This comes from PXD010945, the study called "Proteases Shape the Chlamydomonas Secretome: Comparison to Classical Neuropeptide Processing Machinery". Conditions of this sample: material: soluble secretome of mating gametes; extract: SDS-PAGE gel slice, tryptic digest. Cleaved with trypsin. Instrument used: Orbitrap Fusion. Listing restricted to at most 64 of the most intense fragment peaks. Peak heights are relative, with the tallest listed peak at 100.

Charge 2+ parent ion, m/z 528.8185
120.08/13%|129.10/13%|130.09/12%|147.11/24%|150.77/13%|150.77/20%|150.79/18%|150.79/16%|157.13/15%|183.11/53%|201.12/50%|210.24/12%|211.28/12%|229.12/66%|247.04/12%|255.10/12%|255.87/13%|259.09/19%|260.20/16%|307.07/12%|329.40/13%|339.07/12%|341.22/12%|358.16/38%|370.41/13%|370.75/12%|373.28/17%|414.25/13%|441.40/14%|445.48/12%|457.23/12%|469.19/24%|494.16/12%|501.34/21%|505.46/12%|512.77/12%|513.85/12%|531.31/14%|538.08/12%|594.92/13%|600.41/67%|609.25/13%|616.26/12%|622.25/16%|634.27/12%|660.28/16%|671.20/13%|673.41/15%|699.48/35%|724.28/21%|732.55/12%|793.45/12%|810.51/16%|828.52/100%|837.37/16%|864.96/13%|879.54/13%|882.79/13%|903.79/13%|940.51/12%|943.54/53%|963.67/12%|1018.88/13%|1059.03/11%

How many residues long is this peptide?
9 residues.

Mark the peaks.
129.10 (y1-H2O), 130.09 (y1-NH3), 147.11 (y1), 201.12 (a2), 229.12 (b2), 260.20 (y2), 341.22 (internal-VQL), 358.16 (b3), 373.28 (y3), 457.23 (b4), 501.34 (y4), 600.41 (y5), 699.48 (y6), 810.51 (y7-H2O), 828.52 (y7), 943.54 (y8)

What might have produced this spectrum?
* LDEVVQLIK, 0.99